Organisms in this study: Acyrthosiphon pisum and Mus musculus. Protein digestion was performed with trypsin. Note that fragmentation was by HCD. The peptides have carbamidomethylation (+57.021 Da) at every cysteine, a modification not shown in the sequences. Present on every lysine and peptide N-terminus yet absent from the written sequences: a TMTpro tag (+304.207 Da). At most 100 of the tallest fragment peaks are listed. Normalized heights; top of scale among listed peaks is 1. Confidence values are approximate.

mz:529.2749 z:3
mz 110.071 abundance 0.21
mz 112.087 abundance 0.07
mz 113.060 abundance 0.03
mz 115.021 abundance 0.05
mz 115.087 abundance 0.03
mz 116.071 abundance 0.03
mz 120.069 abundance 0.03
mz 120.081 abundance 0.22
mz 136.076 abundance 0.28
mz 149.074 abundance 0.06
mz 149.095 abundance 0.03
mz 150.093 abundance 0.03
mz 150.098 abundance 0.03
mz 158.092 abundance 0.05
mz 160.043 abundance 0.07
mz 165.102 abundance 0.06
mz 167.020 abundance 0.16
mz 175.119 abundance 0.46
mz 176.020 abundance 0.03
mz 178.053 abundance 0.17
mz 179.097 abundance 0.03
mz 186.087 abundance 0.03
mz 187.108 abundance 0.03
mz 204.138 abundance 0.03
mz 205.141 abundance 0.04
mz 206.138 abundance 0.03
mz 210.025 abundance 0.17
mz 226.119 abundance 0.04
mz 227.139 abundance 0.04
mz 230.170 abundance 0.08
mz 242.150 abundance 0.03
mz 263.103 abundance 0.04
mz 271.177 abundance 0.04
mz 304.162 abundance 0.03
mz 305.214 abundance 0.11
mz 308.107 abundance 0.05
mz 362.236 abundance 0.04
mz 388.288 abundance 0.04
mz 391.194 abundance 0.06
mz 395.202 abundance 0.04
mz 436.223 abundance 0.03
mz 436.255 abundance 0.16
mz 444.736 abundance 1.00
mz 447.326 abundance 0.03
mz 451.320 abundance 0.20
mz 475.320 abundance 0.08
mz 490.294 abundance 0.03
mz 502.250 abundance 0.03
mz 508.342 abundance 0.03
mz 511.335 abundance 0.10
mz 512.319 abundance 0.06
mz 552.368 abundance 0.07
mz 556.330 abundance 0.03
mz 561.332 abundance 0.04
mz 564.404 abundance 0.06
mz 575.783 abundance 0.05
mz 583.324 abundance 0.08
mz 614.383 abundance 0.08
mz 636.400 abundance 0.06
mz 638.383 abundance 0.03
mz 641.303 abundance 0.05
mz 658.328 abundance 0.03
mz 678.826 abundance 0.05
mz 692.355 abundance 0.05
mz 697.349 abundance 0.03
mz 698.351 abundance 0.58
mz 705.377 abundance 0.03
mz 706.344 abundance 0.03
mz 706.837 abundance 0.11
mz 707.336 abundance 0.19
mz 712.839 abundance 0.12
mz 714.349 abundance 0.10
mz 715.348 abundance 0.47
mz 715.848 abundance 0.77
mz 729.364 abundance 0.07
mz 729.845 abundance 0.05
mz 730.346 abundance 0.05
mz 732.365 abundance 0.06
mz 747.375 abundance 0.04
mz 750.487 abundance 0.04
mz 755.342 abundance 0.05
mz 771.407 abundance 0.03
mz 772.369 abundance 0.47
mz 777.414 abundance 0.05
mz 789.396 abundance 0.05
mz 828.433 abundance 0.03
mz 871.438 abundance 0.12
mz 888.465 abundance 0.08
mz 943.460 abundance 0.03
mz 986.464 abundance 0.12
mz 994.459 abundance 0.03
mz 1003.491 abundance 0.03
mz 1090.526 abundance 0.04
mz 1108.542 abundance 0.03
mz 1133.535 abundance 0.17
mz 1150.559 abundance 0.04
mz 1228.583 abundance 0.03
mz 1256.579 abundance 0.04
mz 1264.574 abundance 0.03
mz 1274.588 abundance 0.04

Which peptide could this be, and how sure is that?
1. MFDVGGQRSER	confident

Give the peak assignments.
{"y1": 175.119, "y2": 304.162, "y3": 391.194, "y7": 789.396, "y7²⁺": 395.202, "y8": 888.465, "y8²⁺": 444.736, "y9": 1003.491, "y9²⁺": 502.250, "y10": 1150.559, "y10²⁺": 575.783, "b1": 436.255, "b2": 583.324, "b3": 698.351, "y1-NH3": 158.092, "y5-NH3": 658.328, "y6-NH3": 715.348, "y7-NH3": 772.369, "y8-NH3": 871.438, "y8-NH3²⁺": 436.223, "y9-NH3": 986.464, "y10-NH3": 1133.535, "b10-H2O²⁺": 697.349, "int GQ": 186.087, "int FD": 263.103, "imm R-NH3": 112.087, "imm F": 120.081, "cleaved tag": 305.214}

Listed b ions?
b1, b2 and b3.